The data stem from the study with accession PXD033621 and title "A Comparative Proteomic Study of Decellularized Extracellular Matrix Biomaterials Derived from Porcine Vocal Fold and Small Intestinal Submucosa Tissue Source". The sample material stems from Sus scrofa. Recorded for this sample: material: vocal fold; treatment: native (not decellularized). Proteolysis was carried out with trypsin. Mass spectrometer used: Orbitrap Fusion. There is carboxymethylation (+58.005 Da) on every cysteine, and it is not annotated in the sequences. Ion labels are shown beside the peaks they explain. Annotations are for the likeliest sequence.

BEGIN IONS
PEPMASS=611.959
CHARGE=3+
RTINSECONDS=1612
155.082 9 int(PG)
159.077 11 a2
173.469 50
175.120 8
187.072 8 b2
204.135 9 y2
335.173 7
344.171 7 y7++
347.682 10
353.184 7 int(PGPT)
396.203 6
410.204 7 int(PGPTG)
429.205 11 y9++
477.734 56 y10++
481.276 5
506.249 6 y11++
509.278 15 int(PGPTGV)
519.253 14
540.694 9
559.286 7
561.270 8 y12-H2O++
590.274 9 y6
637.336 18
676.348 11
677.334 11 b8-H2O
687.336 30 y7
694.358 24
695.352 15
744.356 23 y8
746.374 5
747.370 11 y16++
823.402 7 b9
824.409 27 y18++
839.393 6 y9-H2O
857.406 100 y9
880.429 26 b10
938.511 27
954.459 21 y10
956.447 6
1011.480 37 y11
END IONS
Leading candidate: GEPGPTGVQGPP[Oxidation]GPAGEEGK
Certainty: low
Competing matches: n/a
Neutral mass: 1832.855 Da